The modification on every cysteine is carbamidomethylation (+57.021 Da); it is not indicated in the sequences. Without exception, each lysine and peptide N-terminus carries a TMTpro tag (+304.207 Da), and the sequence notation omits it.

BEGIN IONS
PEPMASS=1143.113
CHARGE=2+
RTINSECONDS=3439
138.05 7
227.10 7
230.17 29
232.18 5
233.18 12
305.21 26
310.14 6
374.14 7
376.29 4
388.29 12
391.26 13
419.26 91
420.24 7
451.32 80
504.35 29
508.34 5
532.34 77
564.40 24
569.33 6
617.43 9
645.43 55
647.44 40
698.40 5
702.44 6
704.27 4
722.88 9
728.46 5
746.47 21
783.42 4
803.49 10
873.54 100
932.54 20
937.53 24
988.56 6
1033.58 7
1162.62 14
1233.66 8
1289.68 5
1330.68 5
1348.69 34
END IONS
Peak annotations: y1 +K = 451.32; y2 +I = 564.40; y5 +PEM[Oxidation] = 937.53; b1 +N = 419.26; b2 +L = 532.34; b3 +L = 645.43; b4 +T = 746.47; b5 +G = 803.49; b6 +E = 932.54; b7 +T = 1033.58; b8 +E = 1162.62; b9 +A = 1233.66; b10 +D = 1348.69; y3-CH4SO = 647.44; y5-CH4SO = 873.54; y6-CH4SO = 988.56; y9-CH4SO = 1289.68; b4-H2O = 728.46; b10-H2O = 1330.68; a1 = 391.26; a2 = 504.35; a3 = 617.43; PE internal = 227.10; PEM[Oxidation] internal = 374.14; whole tag = 305.21
Leading candidate: NLLTGETEADPEM[Oxidation]IK
Estimated confidence: near certain, 99%
Alternatives: none close
Modified residues: oxidation on M13
Intensity explained: 86%
Bond coverage: 12 of 14
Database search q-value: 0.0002
Source protein: CLPTM1 regulator of GABA type A receptor forward trafficking (Clptm1, A0ABK0M049)
Location: 230-244
Taxon: Rattus norvegicus
Observed mass: 2284.211 Da

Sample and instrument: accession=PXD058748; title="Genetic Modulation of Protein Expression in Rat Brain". Sample from Rattus norvegicus. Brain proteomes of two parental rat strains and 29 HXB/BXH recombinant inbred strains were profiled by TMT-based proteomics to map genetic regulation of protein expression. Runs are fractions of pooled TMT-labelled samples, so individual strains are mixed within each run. Sample conditions: material: whole brain. The peptides come from proteins digested with trypsin. Data were collected with HCD fragmentation on Orbitrap Fusion.